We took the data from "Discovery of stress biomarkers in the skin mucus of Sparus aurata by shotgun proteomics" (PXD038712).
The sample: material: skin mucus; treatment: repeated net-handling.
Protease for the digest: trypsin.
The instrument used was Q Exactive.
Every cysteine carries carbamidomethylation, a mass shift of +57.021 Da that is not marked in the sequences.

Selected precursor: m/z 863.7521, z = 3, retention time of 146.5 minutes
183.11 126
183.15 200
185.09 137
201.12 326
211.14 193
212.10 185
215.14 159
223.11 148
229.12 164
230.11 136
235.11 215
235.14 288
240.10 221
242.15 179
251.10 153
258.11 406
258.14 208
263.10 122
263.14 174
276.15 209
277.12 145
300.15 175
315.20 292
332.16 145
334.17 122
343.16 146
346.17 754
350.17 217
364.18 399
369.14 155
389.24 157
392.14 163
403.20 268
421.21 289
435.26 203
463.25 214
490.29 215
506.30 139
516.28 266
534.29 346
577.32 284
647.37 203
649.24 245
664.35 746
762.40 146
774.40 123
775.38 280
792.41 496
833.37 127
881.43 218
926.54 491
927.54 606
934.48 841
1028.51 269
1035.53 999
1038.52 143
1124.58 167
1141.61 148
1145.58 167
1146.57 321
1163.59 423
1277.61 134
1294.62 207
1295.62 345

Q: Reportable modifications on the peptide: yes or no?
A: Modifications to report: none.

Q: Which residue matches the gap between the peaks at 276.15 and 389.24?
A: The match is leucine or isoleucine (L/I): gap 113.09, residue mass 113.08.

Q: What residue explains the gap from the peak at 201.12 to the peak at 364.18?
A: The gap is 163.06, which matches tyrosine (Y), residue mass 163.06.

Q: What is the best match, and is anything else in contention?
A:
1) LSYVALDFEQEMQTAAQSSTLEK (prob. 0.99)

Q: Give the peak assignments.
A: 183.11 = b2-H2O | 201.12 = b2 | 212.10 = int QT-H2O | 215.14 = int TL | 223.11 = int SY-CO | 229.12 = int LD | 230.11 = int QT | 235.11 = int DF-CO | 235.14 = int YV-CO | 240.10 = int EQ-H2O | 251.10 = int SY | 258.11 = int EQ | 258.14 = y2-H2O | 263.10 = int DF | 263.14 = int YV | 276.15 = y2 | 277.12 = int FE | 300.15 = int ALD | 332.16 = int SYV-H2O | 334.17 = int YVA | 346.17 = b3-H2O | 350.17 = int SYV | 364.18 = b3 | 389.24 = y3 | 392.14 = int DFE | 421.21 = int SYVA | 435.26 = a4 | 463.25 = b4 | 490.29 = y4 | 506.30 = a5 | 516.28 = b5-H2O | 534.29 = b5 | 577.32 = y5 | 647.37 = b6 | 664.35 = y6 | 762.40 = b7 | 774.40 = y7-H2O | 775.38 = y7-NH3 | 792.41 = y7 | 934.48 = y9 | 1035.53 = y10 | 1145.58 = y11-H2O | 1146.57 = y11-NH3 | 1163.59 = y11 | 1277.61 = b11-H2O | 1294.62 = y12 | 1295.62 = b11

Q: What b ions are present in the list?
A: b2, b3, b4, b5, b6, b7 and b11.